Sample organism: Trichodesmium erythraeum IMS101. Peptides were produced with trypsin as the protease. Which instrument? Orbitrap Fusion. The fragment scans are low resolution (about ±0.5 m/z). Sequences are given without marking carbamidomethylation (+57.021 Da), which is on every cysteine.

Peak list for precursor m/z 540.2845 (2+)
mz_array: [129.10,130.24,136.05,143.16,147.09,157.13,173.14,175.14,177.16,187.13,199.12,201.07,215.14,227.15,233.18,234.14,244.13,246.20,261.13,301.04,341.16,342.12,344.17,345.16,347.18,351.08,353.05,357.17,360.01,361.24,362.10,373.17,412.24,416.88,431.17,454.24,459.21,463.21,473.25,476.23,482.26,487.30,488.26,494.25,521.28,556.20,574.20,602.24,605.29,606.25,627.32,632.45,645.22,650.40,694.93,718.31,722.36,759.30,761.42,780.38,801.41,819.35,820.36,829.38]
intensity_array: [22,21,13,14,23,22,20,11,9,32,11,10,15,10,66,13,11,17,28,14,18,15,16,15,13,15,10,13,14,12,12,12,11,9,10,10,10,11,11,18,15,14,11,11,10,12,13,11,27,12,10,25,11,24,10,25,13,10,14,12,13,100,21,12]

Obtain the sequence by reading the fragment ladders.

Since the precursor at m/z 540.2845 has charge 2+, its neutral mass is 1078.554 Da.

The y ladder begins at 19.018 (water plus a proton) and is read from the C-terminus:
y1 147.09: +128.07 = K/Q
y2 246.20: +99.11 = V
y3 361.24: +115.04 = D
y4 476.23: +114.99 = D
y5 605.29: +129.06 = E
y6 718.31: +113.02 = L/I
y7 819.35: +101.04 = T
MH+ minus the last y ion: 260.21 = a gap, perhaps E + M, or F + L/I, or L/I + M(+15.99), or P + Y

Result: <gap 260.21>TLEDDV(K/Q), incomplete where a mass is shown. L is written for L/I.

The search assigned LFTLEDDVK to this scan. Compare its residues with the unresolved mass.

LF weighs 260.152, for the gap of 260.21.
Whole peptide: calculated 1078.555 Da, measured 1078.554.

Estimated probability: 0.99
Matched peaks: y1+ = 147.09; y2+ = 246.20; y3+ = 361.24; y4+ = 476.23; y5+ = 605.29; y6+ = 718.31; y7+ = 819.35; b2+ = 261.13; y1-H2O+ = 129.10; y4-NH3+ = 459.21; y7-H2O+ = 801.41; a2+ = 233.18; b3-H2O+ or y3-NH3+ = 344.17; y5+ isotope = 606.25; y7+ isotope = 820.36